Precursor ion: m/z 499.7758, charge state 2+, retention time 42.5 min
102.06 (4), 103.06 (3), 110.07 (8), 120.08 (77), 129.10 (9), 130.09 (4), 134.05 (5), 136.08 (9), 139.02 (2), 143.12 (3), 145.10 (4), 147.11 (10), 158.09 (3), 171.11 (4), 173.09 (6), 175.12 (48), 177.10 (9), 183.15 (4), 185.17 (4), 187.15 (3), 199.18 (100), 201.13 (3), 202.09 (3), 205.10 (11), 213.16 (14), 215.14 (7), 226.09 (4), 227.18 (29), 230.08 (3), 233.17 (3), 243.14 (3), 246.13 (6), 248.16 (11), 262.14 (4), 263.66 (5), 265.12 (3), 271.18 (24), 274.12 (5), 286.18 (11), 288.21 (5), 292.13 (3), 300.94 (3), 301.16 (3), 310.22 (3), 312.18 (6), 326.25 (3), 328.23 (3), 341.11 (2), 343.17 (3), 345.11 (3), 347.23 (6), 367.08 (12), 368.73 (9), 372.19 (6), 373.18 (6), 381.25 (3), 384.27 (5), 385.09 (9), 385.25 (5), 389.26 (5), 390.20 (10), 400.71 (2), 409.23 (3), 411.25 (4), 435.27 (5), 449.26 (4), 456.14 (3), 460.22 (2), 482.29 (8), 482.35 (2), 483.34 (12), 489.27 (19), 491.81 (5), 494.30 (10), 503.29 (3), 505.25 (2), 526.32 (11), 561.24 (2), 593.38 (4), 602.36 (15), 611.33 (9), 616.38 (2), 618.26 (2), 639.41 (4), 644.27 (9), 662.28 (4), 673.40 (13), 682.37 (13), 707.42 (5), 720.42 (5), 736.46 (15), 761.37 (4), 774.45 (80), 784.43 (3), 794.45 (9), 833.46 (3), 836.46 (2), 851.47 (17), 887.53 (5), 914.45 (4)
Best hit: FGSNVFVTK [99%]
Modified residues: none | Calculated mass: 997.5233 Da | Intensity explained: 21% | Bond coverage: 7 of 8 | Precursor neutral mass: 997.537 Da | Order not shown by the fragments: N4-V5
Identified fragments: {"120.08": "F immonium", "129.10": "y1-H2O", "130.09": "y1-NH3", "147.11": "y1", "177.10": "a2", "205.10": "b2", "248.16": "y2", "274.12": "b3-H2O", "292.13": "b3", "301.16": "internal SNV", "347.23": "y3", "494.30": "y4", "505.25": "b5", "707.42": "y6", "794.45": "y7", "833.46": "y8-H2O", "851.47": "y8"}

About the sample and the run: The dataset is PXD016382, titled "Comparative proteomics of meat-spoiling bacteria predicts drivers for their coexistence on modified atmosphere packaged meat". The sample: material: bacterial cells; medium: meat simulation medium; time: exponential growth phase. Enzyme used for proteolysis: trypsin. MS instrument: Q Exactive HF-X | fragmentation: HCD.